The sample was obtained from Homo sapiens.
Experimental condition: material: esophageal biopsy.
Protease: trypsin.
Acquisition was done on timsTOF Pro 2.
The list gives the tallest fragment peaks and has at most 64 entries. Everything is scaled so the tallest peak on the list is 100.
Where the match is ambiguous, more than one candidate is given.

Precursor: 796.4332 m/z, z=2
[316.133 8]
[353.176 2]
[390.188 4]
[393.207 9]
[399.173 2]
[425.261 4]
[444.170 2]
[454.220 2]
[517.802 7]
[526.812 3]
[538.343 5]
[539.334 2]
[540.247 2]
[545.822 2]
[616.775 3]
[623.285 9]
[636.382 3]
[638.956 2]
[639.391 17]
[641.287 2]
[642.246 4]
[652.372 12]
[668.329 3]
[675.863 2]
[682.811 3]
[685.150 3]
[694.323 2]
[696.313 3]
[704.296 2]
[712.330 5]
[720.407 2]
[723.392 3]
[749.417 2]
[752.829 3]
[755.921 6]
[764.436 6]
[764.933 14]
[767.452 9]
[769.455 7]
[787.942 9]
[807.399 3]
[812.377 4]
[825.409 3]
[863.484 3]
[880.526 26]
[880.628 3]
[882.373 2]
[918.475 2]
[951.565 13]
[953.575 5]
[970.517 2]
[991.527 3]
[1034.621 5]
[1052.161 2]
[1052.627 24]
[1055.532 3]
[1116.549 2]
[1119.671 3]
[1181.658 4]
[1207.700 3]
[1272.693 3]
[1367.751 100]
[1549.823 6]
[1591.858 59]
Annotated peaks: 316.13 = int PAM(ox) | 393.21 = b4 | 425.26 = y3 | 517.80 = y9-H2O^2 | 526.81 = y9^2 | 538.34 = y4 | 540.25 = b5 | 623.29 = b6-H2O | 639.39 = y5 | 641.29 = b6 | 675.86 = y12-NH3^2 | 694.32 = b7-H2O | 712.33 = b7 | 764.44 = parent-CH4SO^2 | 767.45 = y6 | 807.40 = b8-H2O | 825.41 = b8 | 880.53 = y7 | 951.57 = y8 | 1034.62 = y9-H2O | 1052.63 = y9 | 1181.66 = y10-H2O | 1367.75 = y12 | 1591.86 = parent
Rank 1: (pyro)-QLPAM(ox)TALQTLHLR
Est. probability: 0.99
Modified residues: cyclisation to pyroglutamate on the N-terminus and oxidation on M5 | Molecular formula: C70H118N20O20S | Error: -2.1 ppm | Intensity explained: 69% | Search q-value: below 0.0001 | Source protein: Protein flightless-1 homolog (FLII, Q13045) | Position in protein: 193-206 | Species: Homo sapiens | Measured neutral mass: 1590.852 Da